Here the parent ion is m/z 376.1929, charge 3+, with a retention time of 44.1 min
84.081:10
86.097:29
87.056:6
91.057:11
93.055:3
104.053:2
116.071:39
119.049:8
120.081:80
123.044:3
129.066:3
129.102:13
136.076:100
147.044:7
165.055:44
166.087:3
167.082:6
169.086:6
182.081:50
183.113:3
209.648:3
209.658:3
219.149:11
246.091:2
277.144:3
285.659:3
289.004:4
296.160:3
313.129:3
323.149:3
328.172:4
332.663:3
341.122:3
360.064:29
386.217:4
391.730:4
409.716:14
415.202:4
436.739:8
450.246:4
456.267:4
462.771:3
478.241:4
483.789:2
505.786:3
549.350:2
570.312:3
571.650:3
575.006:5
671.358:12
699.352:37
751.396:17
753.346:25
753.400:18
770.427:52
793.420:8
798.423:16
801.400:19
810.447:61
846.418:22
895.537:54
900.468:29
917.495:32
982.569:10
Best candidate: GRNKNEVFY
Conf.: 99%
Modifications: none; Formula: C50H75N15O15; Error: +0.1 ppm; Backbone bonds with an ion: 6 of 8; Protein's organism: Homo sapiens; Observed mass: 1125.557 Da; Residues whose order the peaks leave open: G1-N3
Fragment ions: imm K-NH3 = 84.081; imm N = 87.056; imm F = 120.081; imm Y = 136.076; y1 = 182.081; b5-NH3++ = 277.144; b5++ = 285.659; b3 = 328.172; b4 = 456.267; b5 = 570.312; a6 = 671.358; b6 = 699.352; a7 = 770.427; b7 = 798.423

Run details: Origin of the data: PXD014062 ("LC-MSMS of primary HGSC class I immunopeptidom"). The sample derives from Homo sapiens. Conditions of this sample: material: ovarian tumor tissue; clinical group: high-grade serous ovarian carcinoma; extract: MHC class I immunoprecipitated peptides (W6/32). Prep note: protease digestion skipped. Recorded on Q Exactive HF.